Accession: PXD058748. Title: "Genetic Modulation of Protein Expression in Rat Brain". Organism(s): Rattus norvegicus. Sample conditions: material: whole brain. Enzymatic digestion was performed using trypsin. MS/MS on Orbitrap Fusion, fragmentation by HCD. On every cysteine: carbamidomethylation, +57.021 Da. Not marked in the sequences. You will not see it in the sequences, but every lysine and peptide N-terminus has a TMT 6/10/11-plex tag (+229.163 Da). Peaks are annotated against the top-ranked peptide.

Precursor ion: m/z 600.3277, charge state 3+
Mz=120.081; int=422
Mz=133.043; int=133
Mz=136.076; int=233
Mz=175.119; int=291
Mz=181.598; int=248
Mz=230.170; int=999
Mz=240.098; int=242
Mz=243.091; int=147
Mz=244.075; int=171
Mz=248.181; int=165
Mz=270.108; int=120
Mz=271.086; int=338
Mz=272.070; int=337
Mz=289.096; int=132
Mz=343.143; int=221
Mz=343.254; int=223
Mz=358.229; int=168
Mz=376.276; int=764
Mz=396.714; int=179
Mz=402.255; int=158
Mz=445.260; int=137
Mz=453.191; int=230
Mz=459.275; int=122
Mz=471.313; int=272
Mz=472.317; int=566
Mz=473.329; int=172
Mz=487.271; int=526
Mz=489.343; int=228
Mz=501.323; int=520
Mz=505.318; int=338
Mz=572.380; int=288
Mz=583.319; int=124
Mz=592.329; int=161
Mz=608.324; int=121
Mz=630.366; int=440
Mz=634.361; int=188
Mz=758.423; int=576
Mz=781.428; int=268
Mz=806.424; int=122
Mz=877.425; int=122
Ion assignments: 376.276 (y1 +K); 505.318 (y2 +E); 634.361 (y3 +E); 781.428 (y4 +F); 402.255 (b2 +AT); 501.323 (b3 +V); 630.366 (b4 +E); 758.423 (b5 +Q); 473.329 (a3); 120.081 (immonium F); 230.170 (cleaved tag)
Candidates, best first:
1. ATVEQLM[+15.9949]FEEK [0.99]
Mods: oxidation on M7 | Chemical formula: C74[13C]8H133N15[15N]2O25S | Precursor mass error: +1.4 ppm | Matched intensity: 43% | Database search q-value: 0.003 | From protein: Rab GTPase-binding effector protein 1 (Rabep1, O35550) | Precursor neutral mass: 1797.961 Da | Order not shown by the fragments: A1-T2, L6-M7